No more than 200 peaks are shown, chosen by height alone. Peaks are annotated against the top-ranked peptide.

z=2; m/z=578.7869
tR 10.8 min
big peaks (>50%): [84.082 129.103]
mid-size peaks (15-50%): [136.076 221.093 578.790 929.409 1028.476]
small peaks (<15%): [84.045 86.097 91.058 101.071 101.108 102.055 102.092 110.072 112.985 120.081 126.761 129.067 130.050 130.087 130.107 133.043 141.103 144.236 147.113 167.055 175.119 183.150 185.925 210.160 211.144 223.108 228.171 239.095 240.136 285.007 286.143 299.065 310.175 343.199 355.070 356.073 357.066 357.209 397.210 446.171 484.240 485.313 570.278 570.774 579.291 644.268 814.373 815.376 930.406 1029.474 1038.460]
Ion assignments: y1 +K at 147.113 | y2 +Y at 310.175 | y3 +S at 397.210 | y4 +S at 484.240 | y5 +C[+57.0215] at 644.268 | y7 +GL at 814.373 | y8 +D at 929.409 | y9 +V at 1028.476 | b2 +KV at 228.171 | b3 +D at 343.199 | y1-H2O at 129.103 | y1-NH3 at 130.087 | b2-H2O at 210.160 | b2-NH3 at 211.144 | a1 at 101.108 | prec-NH3(2+) at 570.278 | prec(2+) at 578.790 | internal DGLC[+57.0215] at 446.171 | imm. K-NH3 at 84.082 | imm. L/I at 86.097 | imm. C(cam) at 133.043 | imm. Y at 136.076 | y1-H2O 13C at 130.107 | prec(2+) 13C at 579.291 | y7 13C at 815.376 | y8 13C at 930.406 | y9 13C at 1029.474
First choice: KVDGLC[+57.0215]SSYK, probability 99%
PTMs: carbamidomethylation on C6
Calculated monoisotopic mass: 1155.5594 Da
Precursor mass error: -0.1 ppm
Cleavages seen: 8 of 9
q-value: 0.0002
Observed mass: 1155.559 Da
Residues whose order the peaks leave open: G4-L5

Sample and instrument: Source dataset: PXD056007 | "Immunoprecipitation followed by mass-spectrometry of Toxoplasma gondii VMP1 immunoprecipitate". Organism of origin: Toxoplasma gondii RH. Conditions of this sample: strain: RH TIR1; material: tachyzoites grown in human foreskin fibroblasts; genotype: VMP1 auxin-inducible degron, HA-tagged; treatment: no auxin (IAA); time: 48 h post-infection; extract: anti-HA immunoprecipitate. Proteins were digested with trypsin. For these measurements the instrument was Q Exactive HF and fragmentation was done by HCD.